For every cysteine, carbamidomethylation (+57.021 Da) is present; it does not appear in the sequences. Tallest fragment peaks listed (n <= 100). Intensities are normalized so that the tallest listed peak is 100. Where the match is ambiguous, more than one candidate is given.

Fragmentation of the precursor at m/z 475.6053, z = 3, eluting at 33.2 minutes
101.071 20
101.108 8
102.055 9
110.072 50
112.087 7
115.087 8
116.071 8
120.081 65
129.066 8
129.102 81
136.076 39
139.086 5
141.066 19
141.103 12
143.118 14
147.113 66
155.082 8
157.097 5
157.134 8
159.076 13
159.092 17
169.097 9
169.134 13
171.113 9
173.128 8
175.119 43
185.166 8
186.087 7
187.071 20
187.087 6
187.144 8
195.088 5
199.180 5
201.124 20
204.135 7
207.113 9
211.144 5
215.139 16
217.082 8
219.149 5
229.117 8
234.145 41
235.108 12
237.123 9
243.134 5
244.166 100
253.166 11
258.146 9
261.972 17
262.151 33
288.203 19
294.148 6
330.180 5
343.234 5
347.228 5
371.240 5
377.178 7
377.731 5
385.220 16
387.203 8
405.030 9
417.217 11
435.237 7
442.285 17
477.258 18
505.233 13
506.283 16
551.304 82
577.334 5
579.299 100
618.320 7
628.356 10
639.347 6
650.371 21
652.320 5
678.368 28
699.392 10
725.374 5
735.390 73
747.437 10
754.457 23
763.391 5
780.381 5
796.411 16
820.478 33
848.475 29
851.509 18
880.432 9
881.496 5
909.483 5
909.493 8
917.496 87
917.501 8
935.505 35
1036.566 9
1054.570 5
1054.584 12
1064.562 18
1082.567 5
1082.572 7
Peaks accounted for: no assignments
Top hit: none found
Measured neutral mass: 1423.794 Da

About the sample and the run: Sample species: Canis lupus familiaris. Protease for the digest: trypsin. MS instrument: Q Exactive Plus.